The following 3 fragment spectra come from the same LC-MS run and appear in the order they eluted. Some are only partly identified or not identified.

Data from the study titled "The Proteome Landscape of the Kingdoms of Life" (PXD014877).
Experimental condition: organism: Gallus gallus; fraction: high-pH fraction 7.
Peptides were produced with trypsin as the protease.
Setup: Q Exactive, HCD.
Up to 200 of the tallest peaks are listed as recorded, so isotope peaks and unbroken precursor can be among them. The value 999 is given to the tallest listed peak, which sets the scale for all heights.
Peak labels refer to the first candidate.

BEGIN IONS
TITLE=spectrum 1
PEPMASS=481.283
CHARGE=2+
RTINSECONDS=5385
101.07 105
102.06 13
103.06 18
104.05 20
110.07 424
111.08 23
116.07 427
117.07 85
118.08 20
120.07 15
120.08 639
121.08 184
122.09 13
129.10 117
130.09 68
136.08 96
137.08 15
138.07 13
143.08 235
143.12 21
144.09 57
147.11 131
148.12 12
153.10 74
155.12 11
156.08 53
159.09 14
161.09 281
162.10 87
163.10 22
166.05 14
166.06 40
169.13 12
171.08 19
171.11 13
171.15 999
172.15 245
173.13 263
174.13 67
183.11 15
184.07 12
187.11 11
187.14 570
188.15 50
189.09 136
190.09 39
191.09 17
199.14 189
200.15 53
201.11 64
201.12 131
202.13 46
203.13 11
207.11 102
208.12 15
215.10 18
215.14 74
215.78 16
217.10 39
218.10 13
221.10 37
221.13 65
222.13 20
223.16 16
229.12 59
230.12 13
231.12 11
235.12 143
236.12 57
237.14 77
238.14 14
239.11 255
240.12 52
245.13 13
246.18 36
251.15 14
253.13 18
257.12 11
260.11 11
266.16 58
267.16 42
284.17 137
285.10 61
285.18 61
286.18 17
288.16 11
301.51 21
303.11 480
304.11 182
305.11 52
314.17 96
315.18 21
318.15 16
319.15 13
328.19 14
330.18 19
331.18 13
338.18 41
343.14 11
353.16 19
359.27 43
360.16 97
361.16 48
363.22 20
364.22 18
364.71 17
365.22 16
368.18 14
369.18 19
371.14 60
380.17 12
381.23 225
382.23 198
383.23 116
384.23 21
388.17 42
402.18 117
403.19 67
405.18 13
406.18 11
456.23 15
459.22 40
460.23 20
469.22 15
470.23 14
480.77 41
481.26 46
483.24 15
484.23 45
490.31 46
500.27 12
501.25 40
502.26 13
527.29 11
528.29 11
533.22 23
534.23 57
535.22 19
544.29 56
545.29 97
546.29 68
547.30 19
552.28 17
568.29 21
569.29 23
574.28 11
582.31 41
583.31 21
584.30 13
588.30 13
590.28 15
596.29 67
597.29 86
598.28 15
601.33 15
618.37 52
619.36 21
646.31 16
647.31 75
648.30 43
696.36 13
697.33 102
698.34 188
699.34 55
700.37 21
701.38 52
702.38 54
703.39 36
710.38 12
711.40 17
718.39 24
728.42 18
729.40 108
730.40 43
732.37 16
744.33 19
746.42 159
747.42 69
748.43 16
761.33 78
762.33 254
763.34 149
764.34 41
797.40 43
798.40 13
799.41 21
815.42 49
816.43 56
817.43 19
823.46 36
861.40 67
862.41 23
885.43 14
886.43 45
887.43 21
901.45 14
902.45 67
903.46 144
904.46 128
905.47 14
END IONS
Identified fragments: 101.07 = Q immonium; 104.05 = M immonium; 129.10 = y1-H2O; 130.09 = y1-NH3; 147.11 = y1; 148.12 = y1 13C; 187.14 = a2; 188.15 = a2 13C; 215.14 = b2; 246.18 = y2; 359.27 = y3; 490.31 = y4; 618.37 = y5; 729.40 = y6-NH3; 730.40 = y6-NH3 13C; 746.42 = y6
First choice: TLQQMLVK at M+1 (highly likely, 90%)
Matched intensity: 12%
Backbone bonds with an ion: 6 of 7
From protein: Inositol 1,4,5-trisphosphate receptor (ITPR3, A0A8V1ACE6)
Protein positions: 1665-1672
Species: Gallus gallus
Precursor neutral mass: 960.551 Da (M+1 peak)
Order taken from the database: T1-L2

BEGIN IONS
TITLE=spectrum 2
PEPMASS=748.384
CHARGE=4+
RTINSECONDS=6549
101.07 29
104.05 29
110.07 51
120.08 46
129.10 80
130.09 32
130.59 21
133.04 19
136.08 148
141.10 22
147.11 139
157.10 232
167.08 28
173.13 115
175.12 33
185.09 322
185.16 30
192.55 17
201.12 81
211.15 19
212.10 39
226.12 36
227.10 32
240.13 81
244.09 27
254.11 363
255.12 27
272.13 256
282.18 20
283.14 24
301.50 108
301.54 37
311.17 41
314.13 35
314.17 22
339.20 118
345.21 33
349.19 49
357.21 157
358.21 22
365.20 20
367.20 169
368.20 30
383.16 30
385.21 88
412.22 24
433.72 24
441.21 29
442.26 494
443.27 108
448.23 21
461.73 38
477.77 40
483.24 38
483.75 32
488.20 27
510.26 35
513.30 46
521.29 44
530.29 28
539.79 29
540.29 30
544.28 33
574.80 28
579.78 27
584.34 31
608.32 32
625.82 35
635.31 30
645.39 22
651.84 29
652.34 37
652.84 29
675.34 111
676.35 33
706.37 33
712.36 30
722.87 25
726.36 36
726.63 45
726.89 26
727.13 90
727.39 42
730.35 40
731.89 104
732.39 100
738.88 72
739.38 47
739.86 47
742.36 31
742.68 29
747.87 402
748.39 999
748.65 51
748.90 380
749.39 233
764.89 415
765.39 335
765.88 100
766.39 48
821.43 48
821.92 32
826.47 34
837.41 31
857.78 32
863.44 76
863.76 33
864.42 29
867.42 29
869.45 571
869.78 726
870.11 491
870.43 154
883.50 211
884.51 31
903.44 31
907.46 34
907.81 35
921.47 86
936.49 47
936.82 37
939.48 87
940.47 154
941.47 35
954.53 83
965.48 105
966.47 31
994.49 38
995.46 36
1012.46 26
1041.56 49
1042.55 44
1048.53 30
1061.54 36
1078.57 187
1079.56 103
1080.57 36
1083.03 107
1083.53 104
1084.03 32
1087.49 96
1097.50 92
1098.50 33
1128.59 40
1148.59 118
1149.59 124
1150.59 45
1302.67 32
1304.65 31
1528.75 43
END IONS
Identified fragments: 110.07 = H immonium; 129.10 = y1-H2O; 130.09 = y1-NH3; 136.08 = Y immonium; 147.11 = y1; 157.10 = a2; 167.08 = b2-H2O; 173.13 = int. SL-CO; 185.09 = b2; 201.12 = int. SL; 211.15 = int. LP; 212.10 = int. PN; 227.10 = int. PE; 240.13 = int. AAP; 254.11 = b3-H2O; 255.12 = b3-H2O 13C; 272.13 = b3; 311.17 = int. PNV; 314.13 = int. PES; 345.21 = y3; 357.21 = a4; 358.21 = a4 13C; 367.20 = b4-H2O; 368.20 = b4-H2O 13C; 385.21 = b4; 412.22 = int. SLPN; 442.26 = y4; 443.27 = y4 13C; 477.77 = y10^2+; 488.20 = int. PESSS; 510.26 = y16^3+; 513.30 = y5; 521.29 = y11^2+; 544.28 = b11^2+; 584.34 = y6; 608.32 = y13^2+; 625.82 = b12^2+; 651.84 = y14^2+; 652.34 = y14^2+ 13C; 675.34 = b13^2+; 726.63 = y29^4+; 731.89 = b14^2+; 732.39 = b14^2+ 13C; 764.89 = y16^2+; 765.39 = y16^2+ 13C; 821.43 = y17^2+; 826.47 = y8; 869.45 = y26^3+; 869.78 = y26^3+ 13C; 870.11 = y26^3+ 13C2; 883.50 = y9; 884.51 = y9 13C; 954.53 = y10; 1041.56 = y11; 1083.03 = b22^2+; 1083.53 = b22^2+ 13C; 1084.03 = b22^2+ 13C2; 1128.59 = y12; 1148.59 = y23^2+; 1302.67 = y14; 1528.75 = y16
First choice: SPSLPNVTGPHYVIPESSSSAGGK(+57.02)AAPPTK (more likely than not, 75%)
Precursor neutral mass: 2989.507 Da

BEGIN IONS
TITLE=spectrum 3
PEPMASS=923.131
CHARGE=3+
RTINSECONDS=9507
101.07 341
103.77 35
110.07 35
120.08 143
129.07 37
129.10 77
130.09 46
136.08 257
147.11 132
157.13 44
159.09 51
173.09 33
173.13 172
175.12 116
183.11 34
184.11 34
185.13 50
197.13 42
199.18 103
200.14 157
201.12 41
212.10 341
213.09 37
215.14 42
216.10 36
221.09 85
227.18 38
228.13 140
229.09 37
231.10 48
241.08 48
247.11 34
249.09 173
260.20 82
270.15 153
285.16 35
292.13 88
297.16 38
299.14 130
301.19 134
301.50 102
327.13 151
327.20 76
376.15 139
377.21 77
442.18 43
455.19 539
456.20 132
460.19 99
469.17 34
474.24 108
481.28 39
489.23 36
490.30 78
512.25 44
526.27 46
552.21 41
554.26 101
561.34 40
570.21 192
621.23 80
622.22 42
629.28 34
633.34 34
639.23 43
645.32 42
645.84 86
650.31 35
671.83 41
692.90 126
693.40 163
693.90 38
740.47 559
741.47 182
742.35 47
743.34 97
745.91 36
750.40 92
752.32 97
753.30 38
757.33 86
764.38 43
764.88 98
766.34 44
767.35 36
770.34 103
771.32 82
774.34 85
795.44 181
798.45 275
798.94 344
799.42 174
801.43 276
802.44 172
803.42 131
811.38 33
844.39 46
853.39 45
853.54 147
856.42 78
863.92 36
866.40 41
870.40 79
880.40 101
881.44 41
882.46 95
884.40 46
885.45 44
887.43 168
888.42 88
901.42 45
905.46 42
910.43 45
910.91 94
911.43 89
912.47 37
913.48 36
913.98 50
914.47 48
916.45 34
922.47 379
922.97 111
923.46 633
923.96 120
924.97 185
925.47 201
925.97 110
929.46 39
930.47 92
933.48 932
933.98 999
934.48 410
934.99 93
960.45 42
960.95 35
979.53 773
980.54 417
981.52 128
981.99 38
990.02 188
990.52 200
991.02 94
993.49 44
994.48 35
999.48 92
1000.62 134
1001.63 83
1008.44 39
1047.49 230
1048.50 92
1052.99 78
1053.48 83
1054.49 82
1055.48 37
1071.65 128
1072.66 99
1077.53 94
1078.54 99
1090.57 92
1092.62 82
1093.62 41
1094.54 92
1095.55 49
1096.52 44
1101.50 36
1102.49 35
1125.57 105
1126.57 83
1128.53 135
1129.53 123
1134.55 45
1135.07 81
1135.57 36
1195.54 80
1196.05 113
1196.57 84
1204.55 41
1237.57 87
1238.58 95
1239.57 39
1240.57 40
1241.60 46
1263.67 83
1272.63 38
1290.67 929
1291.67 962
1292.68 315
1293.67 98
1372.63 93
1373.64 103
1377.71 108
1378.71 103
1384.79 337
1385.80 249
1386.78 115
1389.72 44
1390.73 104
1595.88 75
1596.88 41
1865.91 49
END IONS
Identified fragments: 110.07 = H immonium; 136.08 = Y immonium; 175.12 = y1; 229.09 = int. GGN; 231.10 = a2; 241.08 = b2-H2O; 376.15 = int. PYD; 377.21 = y3; 469.17 = b5-H2O; 489.23 = int. IPYD; 490.30 = y4; 561.34 = y5; 570.21 = b6-H2O; 745.91 = y14^2+; 770.34 = b8-H2O; 771.32 = b8-NH3; 795.44 = y7; 803.42 = y15^2+; 884.40 = b9-NH3; 901.42 = b9; 924.97 = y17-NH3^2+; 925.47 = y17-NH3^2+ 13C; 925.97 = y17-NH3^2+ 13C2; 933.48 = y17^2+; 933.98 = y17^2+ 13C; 934.48 = y17^2+ 13C2; 934.99 = y17^2+ 13C3; 979.53 = y9; 980.54 = y9 13C; 981.52 = y18-NH3^2+; 990.02 = y18^2+; 990.52 = y18^2+ 13C; 991.02 = y18^2+ 13C2; 1092.62 = y10; 1093.62 = y10 13C; 1263.67 = y12; 1372.63 = b13-NH3; 1373.64 = b13-NH3 13C; 1377.71 = y13; 1378.71 = y13 13C
First choice: EEGGNTSLIPYDLNGNLPSPHALTTR at M+1 (highly likely, 90%)
Matched intensity: 29%
Backbone bonds with an ion: 13 of 25
From protein: Maestro heat like repeat family member 1 (LOC101749352, A0A8V0YAY2)
Protein positions: 679-704
Species: Gallus gallus
Precursor neutral mass: 2766.371 Da (M+1 peak)
Order taken from the database: E1-L8, P10-Y11, G15-N16, P18-S19, P20-H21